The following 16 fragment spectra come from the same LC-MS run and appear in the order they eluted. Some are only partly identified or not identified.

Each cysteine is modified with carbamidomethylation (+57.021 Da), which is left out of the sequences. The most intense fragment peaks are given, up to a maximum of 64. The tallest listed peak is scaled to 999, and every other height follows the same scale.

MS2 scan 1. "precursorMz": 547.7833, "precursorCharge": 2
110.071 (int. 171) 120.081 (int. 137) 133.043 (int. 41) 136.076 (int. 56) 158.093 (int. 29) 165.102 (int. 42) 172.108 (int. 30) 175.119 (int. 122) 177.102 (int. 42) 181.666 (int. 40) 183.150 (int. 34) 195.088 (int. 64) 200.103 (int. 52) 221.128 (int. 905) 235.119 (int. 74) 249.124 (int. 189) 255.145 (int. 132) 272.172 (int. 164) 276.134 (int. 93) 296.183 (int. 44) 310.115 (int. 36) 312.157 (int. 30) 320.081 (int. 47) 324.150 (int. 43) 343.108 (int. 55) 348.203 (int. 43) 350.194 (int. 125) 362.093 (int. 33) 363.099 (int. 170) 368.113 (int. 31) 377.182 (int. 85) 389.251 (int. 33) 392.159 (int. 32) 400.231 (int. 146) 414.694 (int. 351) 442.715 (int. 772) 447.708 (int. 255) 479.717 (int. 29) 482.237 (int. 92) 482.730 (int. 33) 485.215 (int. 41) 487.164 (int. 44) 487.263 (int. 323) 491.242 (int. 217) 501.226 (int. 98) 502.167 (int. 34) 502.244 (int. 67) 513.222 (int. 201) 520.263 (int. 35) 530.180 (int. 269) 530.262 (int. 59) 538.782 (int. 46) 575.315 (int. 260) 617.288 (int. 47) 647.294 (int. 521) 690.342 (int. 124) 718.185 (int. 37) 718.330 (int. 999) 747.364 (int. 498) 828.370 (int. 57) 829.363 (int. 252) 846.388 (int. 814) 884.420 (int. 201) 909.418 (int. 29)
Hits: {"LPHGN[Deamidated]GETIR": 0.99}
Bond coverage: 7 of 9
Taxon: Mycobacterium tuberculosis
Peaks accounted for: immonium H (110.071); y1-NH3 (158.093); y1 (175.119); a2 (183.150); int. HGN[Deamidated] (310.115); b3 (348.203); y3 (389.251); y8²⁺ (442.715); y9-H2O²⁺ (482.237); y9-NH3²⁺ (482.730); y9²⁺ (491.242); b5-H2O (502.244); parent-H2O²⁺ (538.782); y5 (575.315); y6 (690.342); y7 (747.364); y8 (884.420)

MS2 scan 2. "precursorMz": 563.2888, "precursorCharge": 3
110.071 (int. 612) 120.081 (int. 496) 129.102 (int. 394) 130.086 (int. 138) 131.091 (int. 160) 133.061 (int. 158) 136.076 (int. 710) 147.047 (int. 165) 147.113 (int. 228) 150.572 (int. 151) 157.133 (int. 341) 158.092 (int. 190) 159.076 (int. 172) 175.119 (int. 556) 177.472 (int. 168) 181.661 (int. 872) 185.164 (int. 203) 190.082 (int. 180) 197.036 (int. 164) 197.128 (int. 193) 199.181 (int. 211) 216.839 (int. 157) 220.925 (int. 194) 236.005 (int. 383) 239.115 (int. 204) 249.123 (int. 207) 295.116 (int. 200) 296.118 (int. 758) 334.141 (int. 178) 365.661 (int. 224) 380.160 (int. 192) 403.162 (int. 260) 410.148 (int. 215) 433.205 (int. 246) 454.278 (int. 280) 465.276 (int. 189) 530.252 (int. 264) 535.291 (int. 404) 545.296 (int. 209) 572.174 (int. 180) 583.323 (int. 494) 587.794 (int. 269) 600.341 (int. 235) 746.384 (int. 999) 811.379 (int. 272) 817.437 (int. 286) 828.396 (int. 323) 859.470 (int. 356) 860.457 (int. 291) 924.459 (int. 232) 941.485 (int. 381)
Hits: {"TPYHETVIYEAHVK as its M+1 isotope": 0.90}
Bond coverage: 5 of 13
Taxon: Mycobacterium tuberculosis
Peaks accounted for: immonium H (110.071); y1-H2O (129.102); y1-NH3 (130.086); immonium Y (136.076); y1 (147.113); y4 (454.278); y5 (583.323); y6 (746.384); b7 (828.396); y7 (859.470); b8 (941.485)

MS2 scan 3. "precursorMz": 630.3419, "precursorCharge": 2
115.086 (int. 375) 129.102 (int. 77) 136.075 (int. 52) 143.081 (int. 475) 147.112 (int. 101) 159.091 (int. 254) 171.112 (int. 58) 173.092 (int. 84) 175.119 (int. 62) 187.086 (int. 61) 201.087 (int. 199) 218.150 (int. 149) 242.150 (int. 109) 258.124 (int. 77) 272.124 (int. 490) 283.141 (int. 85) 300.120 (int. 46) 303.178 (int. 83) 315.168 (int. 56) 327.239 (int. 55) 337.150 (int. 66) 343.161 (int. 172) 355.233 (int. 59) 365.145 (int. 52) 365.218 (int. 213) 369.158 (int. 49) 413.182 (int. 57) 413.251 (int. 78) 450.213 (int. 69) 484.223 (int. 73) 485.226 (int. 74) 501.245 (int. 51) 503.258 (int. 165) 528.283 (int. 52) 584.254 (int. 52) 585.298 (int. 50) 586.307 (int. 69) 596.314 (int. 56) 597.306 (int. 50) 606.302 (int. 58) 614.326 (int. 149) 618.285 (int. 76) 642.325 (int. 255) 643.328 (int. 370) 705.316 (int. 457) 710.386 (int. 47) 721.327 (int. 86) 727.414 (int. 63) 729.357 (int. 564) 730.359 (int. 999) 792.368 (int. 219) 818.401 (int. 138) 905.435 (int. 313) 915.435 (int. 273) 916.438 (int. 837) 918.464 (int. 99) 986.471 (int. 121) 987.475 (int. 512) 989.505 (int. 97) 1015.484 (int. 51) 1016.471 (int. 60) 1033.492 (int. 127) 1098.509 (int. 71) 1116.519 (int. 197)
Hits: {"LGALIAN[Deamidated]GAAMTR": 0.85, "something else": 0.15}
Bond coverage: 7 of 12
Taxon: Mycobacterium tuberculosis
Peaks accounted for: b2 (171.112); y1 (175.119); b3 (242.150); a4 (327.239); b4 (355.233); y6 (606.302); y7 (721.327); y8 (792.368)

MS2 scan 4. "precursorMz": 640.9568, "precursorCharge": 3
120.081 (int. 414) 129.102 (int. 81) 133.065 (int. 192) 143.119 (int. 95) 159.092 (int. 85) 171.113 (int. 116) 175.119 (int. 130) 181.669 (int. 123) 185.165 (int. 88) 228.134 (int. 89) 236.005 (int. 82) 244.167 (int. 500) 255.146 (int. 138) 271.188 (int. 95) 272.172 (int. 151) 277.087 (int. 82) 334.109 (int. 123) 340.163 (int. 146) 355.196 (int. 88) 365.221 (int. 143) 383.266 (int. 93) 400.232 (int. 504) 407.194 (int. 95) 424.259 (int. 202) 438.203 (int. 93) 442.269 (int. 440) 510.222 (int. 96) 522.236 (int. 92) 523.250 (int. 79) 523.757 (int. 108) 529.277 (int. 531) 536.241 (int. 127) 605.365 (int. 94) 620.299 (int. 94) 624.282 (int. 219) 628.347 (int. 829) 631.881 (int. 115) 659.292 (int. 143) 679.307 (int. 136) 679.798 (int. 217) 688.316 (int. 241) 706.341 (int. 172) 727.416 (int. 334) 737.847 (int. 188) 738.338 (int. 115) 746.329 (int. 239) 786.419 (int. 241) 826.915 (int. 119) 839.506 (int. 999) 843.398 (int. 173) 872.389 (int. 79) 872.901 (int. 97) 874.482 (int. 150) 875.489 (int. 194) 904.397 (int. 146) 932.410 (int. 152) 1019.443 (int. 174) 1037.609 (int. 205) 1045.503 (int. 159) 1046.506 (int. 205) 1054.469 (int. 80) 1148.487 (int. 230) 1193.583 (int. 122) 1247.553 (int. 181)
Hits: {"LGEM[Oxidation]VQVESWSHEW[Dioxidation]R": 0.90}
Bond coverage: 12 of 14
Taxon: Mycobacterium tuberculosis
Peaks accounted for: a2 (143.119); immonium W (159.092); b2 (171.113); y1 (175.119); int. GEM[Oxidation] (334.109); y7²⁺ (510.222); y3 (522.236); y9²⁺ (624.282); y4 (659.292); y10-H2O²⁺ (679.307); y10-NH3²⁺ (679.798); y10²⁺ (688.316); y11²⁺ (737.847); y5 (746.329); y14²⁺ (904.397); y6 (932.410); y7 (1019.443); y8 (1148.487); y9 (1247.553)

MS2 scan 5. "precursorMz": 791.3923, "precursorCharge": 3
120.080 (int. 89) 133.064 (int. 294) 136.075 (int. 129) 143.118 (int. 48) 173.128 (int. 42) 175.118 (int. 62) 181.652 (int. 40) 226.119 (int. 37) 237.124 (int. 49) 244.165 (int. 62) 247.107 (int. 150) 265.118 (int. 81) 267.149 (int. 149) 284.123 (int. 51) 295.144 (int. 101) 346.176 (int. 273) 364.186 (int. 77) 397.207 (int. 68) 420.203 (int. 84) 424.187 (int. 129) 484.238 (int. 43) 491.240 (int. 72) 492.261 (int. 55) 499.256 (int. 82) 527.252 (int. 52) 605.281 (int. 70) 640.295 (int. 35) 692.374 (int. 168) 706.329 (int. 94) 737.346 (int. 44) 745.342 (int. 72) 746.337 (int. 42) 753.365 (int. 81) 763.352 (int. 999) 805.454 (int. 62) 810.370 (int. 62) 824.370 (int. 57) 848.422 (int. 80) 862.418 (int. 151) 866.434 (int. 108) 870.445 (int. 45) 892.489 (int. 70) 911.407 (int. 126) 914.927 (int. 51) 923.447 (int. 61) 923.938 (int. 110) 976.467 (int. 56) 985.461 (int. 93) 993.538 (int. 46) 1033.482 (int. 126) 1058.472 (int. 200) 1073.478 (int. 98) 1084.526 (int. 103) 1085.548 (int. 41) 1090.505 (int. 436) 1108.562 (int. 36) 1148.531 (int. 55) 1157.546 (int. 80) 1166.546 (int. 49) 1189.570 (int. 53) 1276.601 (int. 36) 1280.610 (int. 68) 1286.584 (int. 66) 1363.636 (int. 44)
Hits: {"VASAAEHSLPQGDDTSLSIVMSR as its M+1 isotope": 0.90}
Bond coverage: 9 of 22
Taxon: Mycobacterium tuberculosis
Peaks accounted for: a2 (143.118); y1 (175.118); y4 (492.261); y6 (692.374); y7 (805.454); b9-H2O (848.422); b9 (866.434); y8 (892.489); y9 (993.538); b22-NH3²⁺ (1090.505); y10 (1108.562); y12 (1280.610)

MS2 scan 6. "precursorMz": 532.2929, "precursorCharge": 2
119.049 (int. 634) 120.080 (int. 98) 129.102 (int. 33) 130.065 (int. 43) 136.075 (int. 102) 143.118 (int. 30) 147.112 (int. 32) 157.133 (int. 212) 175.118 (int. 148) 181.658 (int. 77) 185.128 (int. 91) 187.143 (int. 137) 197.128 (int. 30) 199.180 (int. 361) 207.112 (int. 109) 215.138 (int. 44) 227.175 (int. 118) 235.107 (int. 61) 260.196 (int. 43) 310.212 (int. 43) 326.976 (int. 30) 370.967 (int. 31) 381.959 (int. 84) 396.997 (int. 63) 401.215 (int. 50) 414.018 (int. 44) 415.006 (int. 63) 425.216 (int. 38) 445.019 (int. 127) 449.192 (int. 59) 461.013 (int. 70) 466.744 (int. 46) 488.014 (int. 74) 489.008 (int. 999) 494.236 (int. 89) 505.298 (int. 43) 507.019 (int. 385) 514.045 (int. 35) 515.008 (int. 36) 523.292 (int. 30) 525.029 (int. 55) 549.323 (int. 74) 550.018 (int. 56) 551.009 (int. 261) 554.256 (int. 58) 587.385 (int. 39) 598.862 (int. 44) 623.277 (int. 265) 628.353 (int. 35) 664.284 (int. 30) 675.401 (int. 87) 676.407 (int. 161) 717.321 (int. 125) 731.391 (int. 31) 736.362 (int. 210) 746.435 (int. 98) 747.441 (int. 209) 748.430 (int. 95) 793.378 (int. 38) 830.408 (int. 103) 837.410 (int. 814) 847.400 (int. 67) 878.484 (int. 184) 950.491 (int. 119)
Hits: {"LLTIEW[Trp->Kynurenin]ER": 0.90}
Bond coverage: 6 of 7
Taxon: Mycobacterium tuberculosis
Peaks accounted for: y1 (175.118); a2 (199.180); b2 (227.175); b3-H2O (310.212); y7-H2O²⁺ (466.744); y3 (494.236); parent-H2O²⁺ (523.292); y4 (623.277); y5 (736.362); y6 (837.410); y7 (950.491)

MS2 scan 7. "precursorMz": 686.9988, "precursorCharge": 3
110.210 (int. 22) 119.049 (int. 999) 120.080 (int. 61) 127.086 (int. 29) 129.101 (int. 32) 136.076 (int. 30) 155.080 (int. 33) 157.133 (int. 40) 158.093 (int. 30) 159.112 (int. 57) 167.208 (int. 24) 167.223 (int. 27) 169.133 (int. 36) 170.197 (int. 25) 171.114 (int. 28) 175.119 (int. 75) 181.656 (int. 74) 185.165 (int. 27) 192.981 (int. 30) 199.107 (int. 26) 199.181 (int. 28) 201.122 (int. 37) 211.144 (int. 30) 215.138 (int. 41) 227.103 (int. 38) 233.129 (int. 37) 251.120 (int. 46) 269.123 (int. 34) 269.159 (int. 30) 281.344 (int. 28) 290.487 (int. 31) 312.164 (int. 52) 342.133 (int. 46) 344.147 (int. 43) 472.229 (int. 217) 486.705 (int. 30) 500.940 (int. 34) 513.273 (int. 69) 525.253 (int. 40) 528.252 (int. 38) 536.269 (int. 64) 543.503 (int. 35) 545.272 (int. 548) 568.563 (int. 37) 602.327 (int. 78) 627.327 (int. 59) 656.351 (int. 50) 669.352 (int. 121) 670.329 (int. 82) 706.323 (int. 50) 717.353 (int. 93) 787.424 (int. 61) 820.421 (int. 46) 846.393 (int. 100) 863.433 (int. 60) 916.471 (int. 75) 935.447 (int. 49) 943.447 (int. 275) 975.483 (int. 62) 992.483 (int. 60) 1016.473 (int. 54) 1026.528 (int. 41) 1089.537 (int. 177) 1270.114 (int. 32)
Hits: {"SVAGFNEPVDVPEDGGALER as its M+1 isotope": 0.90}
Bond coverage: 6 of 19
Taxon: Mycobacterium tuberculosis
Peaks accounted for: immonium F (120.080); y1-NH3 (158.093); a2 (159.112); y1 (175.119); int. PED (342.133); y9²⁺ (472.229); y6 (602.327); y7 (717.353); y8 (846.393); y9 (943.447); b10 (1016.473)

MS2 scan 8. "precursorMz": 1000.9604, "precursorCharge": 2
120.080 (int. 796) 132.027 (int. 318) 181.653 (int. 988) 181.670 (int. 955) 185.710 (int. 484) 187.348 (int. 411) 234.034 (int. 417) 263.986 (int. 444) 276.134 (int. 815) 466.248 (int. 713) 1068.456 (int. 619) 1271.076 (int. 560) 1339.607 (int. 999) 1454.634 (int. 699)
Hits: {"FQSALDGTLNQMNN[Deamidated]GSFR": 0.80, "something else": 0.20}
Peaks accounted for: immonium F (120.080); b2 (276.134); y4 (466.248); y9 (1068.456); y12 (1339.607); y13 (1454.634)

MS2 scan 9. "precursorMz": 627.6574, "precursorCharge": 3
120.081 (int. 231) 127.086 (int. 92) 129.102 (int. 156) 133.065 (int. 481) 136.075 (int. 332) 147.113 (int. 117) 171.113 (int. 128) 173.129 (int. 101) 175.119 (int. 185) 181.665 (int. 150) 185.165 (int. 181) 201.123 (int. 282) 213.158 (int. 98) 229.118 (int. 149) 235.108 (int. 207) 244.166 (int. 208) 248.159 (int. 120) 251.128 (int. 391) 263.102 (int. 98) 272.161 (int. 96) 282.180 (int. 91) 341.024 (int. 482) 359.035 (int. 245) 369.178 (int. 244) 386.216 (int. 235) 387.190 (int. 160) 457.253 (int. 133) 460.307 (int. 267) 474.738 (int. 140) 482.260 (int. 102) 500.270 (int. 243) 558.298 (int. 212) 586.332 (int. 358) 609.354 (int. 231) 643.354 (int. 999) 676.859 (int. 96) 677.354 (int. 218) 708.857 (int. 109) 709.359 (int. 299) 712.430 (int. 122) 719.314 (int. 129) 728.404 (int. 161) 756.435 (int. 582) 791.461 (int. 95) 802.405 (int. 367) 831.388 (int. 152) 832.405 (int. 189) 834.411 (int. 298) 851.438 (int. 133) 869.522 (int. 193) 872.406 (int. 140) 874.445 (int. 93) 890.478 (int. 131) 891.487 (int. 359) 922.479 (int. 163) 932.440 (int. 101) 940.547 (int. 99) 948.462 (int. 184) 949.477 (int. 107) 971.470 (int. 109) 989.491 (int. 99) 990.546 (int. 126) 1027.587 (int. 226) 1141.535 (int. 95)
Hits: {"PSYGLAEATVYVATAGPGR as its M+1 isotope": 0.90}
Bond coverage: 7 of 18
Peaks accounted for: immonium Y (136.075); y1 (175.119); y4 (386.216); y5 (457.253); y6 (558.298); y8 (728.404); b9-H2O (872.406); y9-NH3 (874.445); b10-H2O (971.470); b10 (989.491); y10 (990.546)

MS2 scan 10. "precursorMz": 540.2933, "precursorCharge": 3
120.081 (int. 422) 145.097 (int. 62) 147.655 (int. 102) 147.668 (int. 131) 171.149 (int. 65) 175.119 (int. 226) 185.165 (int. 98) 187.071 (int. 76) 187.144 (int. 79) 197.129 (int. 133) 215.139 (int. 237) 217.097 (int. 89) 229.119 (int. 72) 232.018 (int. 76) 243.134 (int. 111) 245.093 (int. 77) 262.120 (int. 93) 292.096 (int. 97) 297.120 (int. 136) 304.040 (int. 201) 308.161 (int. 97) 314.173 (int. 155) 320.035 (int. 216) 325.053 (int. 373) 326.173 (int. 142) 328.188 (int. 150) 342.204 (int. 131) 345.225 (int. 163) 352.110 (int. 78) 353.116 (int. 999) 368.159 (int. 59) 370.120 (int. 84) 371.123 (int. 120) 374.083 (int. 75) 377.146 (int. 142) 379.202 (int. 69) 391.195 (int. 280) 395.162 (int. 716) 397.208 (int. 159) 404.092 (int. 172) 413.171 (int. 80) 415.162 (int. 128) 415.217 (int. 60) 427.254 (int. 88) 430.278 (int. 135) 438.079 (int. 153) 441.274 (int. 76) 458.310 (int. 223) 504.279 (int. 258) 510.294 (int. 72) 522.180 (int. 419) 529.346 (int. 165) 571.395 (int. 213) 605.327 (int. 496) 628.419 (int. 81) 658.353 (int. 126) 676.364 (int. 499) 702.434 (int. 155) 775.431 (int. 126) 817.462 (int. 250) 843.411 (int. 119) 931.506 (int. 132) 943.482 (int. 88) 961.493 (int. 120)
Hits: {"VITCTSAEQVVAALR as its M+1 isotope": 0.75, "something else": 0.25}
Peaks accounted for: y1 (175.119); a2 (185.165); y4 (430.278); y5 (529.346); y6 (628.419)

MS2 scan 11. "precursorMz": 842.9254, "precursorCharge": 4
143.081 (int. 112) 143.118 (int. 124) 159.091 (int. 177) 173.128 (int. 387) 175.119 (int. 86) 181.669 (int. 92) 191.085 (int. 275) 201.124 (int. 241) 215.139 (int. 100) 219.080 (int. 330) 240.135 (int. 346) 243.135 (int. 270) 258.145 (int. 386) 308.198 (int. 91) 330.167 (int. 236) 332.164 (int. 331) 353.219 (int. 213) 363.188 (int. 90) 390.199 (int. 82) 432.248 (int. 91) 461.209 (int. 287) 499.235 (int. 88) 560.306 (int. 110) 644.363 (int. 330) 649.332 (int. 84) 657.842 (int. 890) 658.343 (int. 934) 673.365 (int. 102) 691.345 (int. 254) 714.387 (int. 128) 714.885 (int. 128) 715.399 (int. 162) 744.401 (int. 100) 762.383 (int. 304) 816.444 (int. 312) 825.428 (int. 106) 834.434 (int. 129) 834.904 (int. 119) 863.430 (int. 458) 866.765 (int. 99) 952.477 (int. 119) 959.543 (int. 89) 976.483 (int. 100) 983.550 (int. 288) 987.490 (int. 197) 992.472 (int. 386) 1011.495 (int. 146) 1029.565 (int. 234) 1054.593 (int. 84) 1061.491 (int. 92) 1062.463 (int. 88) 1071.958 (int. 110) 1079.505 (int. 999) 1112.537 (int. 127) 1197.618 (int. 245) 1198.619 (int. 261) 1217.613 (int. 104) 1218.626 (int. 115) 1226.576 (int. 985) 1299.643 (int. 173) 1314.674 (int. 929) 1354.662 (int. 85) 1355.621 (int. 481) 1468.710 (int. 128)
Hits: {"SLELAGLSPADIDHVN[Deamidated]AHGTATPIGDAAEANAIR": 0.55, "SLELAGLSPADIDHVNAHGTATPIGDAAEANAIR as its M+1 isotope": 0.15, "something else": 0.30}
The 1 Da shift has two readings: isotope or deamidation.
Peaks accounted for (best match): a2 (173.128); y1 (175.119); b2 (201.124); b3 (330.167); y6 (673.365); y7 (744.401); y26³⁺ (866.765); y29³⁺ (952.477); y10 (987.490); y12 (1197.618); y12 13C (1198.619); y26²⁺ (1299.643)

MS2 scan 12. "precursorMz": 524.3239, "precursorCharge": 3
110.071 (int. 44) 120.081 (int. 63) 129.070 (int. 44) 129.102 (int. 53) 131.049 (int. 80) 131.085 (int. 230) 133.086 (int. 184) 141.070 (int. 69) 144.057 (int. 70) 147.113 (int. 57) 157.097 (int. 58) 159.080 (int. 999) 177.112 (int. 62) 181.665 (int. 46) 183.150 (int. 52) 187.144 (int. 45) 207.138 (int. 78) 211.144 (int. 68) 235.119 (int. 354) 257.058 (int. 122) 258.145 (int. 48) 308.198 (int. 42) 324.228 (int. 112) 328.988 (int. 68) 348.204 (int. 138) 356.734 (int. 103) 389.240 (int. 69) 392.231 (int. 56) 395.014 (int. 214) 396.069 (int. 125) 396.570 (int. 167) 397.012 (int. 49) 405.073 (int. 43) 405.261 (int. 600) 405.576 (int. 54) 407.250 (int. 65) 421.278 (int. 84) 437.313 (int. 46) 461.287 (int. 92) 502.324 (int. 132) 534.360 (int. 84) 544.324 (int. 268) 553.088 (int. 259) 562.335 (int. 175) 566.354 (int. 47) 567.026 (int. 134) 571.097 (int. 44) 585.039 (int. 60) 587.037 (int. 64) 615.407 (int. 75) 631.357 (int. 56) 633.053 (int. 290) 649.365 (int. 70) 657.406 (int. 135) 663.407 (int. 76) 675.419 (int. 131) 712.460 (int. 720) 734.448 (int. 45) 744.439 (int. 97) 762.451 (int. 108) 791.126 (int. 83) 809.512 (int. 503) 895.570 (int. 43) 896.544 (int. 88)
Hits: {"PHILTLSPPILLEK": 0.99}
Bond coverage: 11 of 13
Taxon: Mycobacterium tuberculosis
Peptide ends: one end was not made by the enzyme
Peaks accounted for: immonium H (110.071); y1-H2O (129.102); y1 (147.113); int. PI-CO (183.150); int. PI (211.144); b2 (235.119); y2-H2O (258.145); int. PPI (308.198); int. PIL (324.228); b3 (348.204); y6²⁺ (356.734); y3 (389.240); y7²⁺ (405.261); int. PPIL (421.278); int. PILL (437.313); b4 (461.287); y4 (502.324); b5-H2O (544.324); b5 (562.335); int. PILLE (566.354); y5 (615.407); b6-H2O (657.406); int. PPILLE (663.407); b6 (675.419); y6 (712.460); b7-H2O (744.439); b7 (762.451); y7 (809.512); y8 (896.544)

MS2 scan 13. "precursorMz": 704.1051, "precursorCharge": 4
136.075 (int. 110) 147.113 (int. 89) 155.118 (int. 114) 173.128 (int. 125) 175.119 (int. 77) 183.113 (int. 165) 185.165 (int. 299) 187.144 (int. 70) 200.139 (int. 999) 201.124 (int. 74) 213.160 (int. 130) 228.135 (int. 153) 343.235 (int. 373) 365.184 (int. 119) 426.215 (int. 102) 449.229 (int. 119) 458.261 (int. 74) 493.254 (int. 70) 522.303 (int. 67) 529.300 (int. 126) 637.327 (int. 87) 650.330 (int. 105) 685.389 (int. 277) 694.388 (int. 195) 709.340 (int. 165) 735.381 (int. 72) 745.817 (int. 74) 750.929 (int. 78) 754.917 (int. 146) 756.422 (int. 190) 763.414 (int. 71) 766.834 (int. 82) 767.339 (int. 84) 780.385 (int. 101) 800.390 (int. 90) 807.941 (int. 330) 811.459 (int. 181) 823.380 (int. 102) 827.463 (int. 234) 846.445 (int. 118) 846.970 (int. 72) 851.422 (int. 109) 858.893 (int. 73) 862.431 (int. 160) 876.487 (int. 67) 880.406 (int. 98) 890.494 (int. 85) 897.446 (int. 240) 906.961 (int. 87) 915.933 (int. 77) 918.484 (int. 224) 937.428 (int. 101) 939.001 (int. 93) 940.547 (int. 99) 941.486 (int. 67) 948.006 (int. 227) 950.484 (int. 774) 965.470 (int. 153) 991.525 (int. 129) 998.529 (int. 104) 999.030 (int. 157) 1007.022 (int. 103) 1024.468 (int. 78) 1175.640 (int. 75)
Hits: {"IVAAAANAGHW[Trp->Kynurenin]AELAGGGQVTEEIFGNR": 0.30, "something else": 0.70}
Peaks accounted for: y1 (175.119); a2 (185.165); b2 (213.160); y4 (493.254); y14-NH3²⁺ (709.340); y6 (735.381); y8 (965.470)

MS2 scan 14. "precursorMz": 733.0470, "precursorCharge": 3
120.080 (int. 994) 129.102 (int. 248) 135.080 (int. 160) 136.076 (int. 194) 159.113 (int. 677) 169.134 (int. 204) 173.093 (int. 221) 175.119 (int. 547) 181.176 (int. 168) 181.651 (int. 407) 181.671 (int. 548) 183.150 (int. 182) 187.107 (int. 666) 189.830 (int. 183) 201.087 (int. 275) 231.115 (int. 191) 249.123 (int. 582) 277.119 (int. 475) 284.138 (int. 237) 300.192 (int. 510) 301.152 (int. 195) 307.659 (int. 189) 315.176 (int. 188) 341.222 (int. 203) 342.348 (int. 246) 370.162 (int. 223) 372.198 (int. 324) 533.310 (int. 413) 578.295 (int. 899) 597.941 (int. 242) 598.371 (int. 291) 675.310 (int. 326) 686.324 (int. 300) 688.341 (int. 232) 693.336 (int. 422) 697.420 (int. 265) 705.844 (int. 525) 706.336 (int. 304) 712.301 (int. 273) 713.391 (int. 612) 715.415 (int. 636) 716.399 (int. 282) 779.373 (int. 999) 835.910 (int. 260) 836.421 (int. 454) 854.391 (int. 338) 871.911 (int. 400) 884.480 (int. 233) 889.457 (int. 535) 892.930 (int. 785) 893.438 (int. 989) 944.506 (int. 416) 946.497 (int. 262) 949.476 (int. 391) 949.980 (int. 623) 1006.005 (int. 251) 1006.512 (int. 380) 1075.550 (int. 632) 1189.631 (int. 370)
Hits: {"SVLLNIFPSVDTPVCATSVR plus a sodium ion in place of a proton (+21.982 Da), site not determined": 0.90}
Taxon: Mycobacterium tuberculosis
Peaks accounted for: immonium F (120.080); a2 (159.113); y1 (175.119); b2 (187.107); b3 (300.192); y5 (533.310); y6 (693.336); y13²⁺ (705.844); y14²⁺ (779.373); y15²⁺ (835.910); y8 (889.457); y16²⁺ (892.930); y16²⁺ 13C (893.438); y17²⁺ (949.476); y17²⁺ 13C (949.980); y18²⁺ (1006.005); y18²⁺ 13C (1006.512); b11-H2O (1189.631)

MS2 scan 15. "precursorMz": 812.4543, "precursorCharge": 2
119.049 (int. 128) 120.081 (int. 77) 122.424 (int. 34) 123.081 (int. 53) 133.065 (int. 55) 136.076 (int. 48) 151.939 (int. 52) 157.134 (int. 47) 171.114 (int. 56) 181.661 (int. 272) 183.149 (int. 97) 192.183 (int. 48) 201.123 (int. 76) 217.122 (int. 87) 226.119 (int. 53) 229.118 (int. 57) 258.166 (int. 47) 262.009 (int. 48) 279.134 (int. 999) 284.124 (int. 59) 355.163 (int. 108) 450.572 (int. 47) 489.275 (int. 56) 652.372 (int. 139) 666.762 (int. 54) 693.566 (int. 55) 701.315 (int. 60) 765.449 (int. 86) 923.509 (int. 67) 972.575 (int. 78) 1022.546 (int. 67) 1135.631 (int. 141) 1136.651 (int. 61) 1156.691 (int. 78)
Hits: {"DIVGPVAIEQLPIPY": 0.90}
Bond coverage: 6 of 14
Taxon: Mycobacterium tuberculosis
Peptide ends: one end was not made by the enzyme
Peaks accounted for: immonium Y (136.076); int. VA (171.114); a2 (201.123); b2 (229.118); y2 (279.134); y4 (489.275); b7 (652.372); b8 (765.449); b10 (1022.546); b11 (1135.631)

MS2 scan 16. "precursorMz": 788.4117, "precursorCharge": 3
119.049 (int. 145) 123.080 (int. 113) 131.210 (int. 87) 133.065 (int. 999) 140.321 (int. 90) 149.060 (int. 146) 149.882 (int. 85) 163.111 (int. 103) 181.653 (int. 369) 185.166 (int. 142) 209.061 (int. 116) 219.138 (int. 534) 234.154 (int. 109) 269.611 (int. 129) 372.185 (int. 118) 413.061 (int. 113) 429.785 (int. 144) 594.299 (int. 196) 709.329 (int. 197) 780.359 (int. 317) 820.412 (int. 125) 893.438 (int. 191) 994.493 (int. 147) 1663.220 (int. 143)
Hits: {"LVLDGTEEIVADLTLADFGNTR as its M+1 isotope": 0.60, "something else": 0.40}
Peaks accounted for: a2 (185.166); y5 (594.299); y6 (709.329); y7 (780.359); y8 (893.438); y9 (994.493)

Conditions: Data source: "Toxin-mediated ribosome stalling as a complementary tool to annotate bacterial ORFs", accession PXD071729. Taxonomy: Mycobacterium tuberculosis H37Rv. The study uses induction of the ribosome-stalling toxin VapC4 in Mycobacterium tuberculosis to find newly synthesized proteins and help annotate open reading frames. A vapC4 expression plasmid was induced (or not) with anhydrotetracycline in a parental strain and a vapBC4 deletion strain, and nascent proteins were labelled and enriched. The proteins had been digested by trypsin. Acquired on Orbitrap Eclipse.